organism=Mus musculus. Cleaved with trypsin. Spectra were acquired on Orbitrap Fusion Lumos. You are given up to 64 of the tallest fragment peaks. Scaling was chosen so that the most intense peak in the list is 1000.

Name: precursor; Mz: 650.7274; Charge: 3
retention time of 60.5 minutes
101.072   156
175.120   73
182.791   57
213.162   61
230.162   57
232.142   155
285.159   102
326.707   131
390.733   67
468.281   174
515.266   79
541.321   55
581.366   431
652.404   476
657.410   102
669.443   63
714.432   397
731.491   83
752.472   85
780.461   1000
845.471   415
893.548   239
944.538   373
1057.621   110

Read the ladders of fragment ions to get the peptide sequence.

With a charge of 3+, the precursor at m/z 650.7274 amounts to 1949.160 Da as a neutral molecule.

Starting from water plus a proton (19.018), the y series reads from the C-terminus:
y1 175.120: +156.102 = R
y2 232.142: +57.022 = G
y ion 657.410: +425.268 = a gap (residues unknown)
y ion 714.432: +57.022 = G
y ion 845.471: +131.039 = M
y ion 944.538: +99.067 = V
y ion 1057.621: +113.083 = L/I
From the last y ion up to MH+: 892.55 = a gap (residues unknown)

The b ladder begins at 1.007 (a proton) and is read from the N-terminus:
b1 468.281: +467.274 = Y with the terminal +304.21
b2 581.366: +113.085 = L/I
b3 652.404: +71.038 = A
b4 780.461: +128.057 = Q
b5 893.548: +113.087 = L/I

The steps fix (tmtpro)-YLAQLLVMG[gap 425.268]GR, where a mass stands for residues that they leave open. L = Leu or Ile.

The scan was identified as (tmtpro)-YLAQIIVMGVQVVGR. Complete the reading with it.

425.268: VQVV, 425.264 by calculation
Total: 1949.146 Da calculated, 1949.160 Da from the precursor.

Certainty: 0.99
Explained peaks:
y1 +R: 175.120
y2 +G: 232.142
y6: 657.410
y7 +G: 714.432
y8 +M: 845.471
y9 +V: 944.538
y10 +I: 1057.621
b1 +(tmtpro)-Y: 468.281
b2 +L: 581.366
b3 +A: 652.404
b4 +Q: 780.461
b5 +I: 893.548
a4: 752.472
int IV: 213.162
int GVQ: 285.159
Imm-Q: 101.072